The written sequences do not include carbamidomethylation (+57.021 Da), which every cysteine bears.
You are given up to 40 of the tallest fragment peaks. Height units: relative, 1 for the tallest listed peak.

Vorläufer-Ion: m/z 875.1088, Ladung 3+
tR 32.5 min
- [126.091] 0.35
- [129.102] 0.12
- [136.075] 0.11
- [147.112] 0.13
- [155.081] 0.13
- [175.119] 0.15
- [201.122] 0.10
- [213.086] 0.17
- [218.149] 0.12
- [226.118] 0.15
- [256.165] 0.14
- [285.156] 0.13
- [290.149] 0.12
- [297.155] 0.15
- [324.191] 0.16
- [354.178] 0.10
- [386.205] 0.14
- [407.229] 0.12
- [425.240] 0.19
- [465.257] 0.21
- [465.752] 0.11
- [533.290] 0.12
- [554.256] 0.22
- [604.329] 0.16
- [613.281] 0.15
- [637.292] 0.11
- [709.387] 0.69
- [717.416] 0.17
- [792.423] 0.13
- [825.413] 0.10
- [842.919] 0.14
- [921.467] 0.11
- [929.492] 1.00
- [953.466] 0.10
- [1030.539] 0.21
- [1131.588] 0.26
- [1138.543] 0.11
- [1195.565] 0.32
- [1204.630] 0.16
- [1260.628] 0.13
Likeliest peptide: (-17.03)-QLVTNK(+42.01)TEPGAAGAETTPDLATDVAK, firm, 99%
Modifications: cyclisation to pyroglutamate on the N-terminus and acetylation on K6
Molecular formula: C112H183N29O43
Theoretical neutral mass: 2622.3025 Da
Error: +0.8 ppm
Explained intensity: 74%
Bonds covered: 13 of 25
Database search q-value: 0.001
Source protein: Oligopeptide-binding lipoprotein (SCO5477, O86572)
Species: Streptomyces coelicolor
Precursor neutral mass: 2622.305 Da
Annotation: K(ac)-17 immonium 126.091, y1-18 129.102, y1 147.112, internal-PG 155.081, y2-17 201.122, internal-PD 213.086, y2 218.149, internal-PGA 226.118, internal-NK(+42.01) 285.156, internal-PGAA 297.155, b3 324.191, internal-PGAAG 354.178, internal-TNK(+42.01) 386.205, b4-18 407.229, b4 425.240, y5 533.290, y6 604.329, internal-PDLATD 613.281, b6 709.387, y7 717.416, b7-18 792.423, y18^2 842.919, b8-18 921.467, y9 929.492, y10 1030.539, y11 1131.588, y12 1260.628

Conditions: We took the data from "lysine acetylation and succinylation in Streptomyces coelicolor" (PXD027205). The sample under study is from Streptomyces coelicolor. The study maps lysine acetylation and succinylation in Streptomyces coelicolor and tests how deleting the sirtuin-type deacylases CobB1 and CobB2 changes them. Wild type was profiled for the acetylome, and wild type, ∆SccobB1 and ∆SccobB2 were quantified in three biological replicates after antibody enrichment of acetylated or succinylated peptides. Experimental condition: strain: M145; material: mycelium cells; medium: TSB with 50 mM glucose; time: log phase, 2 days. Cleavage enzyme: trypsin. Instrument: Q Exactive HF-X; fragmentation: HCD.